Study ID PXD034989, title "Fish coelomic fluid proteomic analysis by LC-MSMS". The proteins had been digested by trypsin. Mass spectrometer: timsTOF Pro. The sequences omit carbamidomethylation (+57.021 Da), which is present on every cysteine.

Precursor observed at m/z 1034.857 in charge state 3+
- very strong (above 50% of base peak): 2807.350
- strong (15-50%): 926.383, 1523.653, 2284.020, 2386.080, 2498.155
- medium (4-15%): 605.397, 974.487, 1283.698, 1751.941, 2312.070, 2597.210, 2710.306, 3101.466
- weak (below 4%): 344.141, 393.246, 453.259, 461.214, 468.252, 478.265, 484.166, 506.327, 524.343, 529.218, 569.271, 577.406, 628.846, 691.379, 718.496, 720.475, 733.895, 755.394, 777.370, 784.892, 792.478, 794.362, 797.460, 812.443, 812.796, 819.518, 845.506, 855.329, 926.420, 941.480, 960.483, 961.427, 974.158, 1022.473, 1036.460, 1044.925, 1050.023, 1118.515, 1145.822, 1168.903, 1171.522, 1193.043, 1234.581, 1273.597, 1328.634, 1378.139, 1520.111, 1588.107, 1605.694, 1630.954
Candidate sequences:
1. FGSYPYLLNNEDICKDNDVLLLLFVK (tentative)
Precursor neutral mass: 3101.549 Da
Annotated peaks: 2597.210 (b22), 2710.306 (b23), 506.327 (y4), 393.246 (y3), 941.480 (b8), 1022.473 (b17++)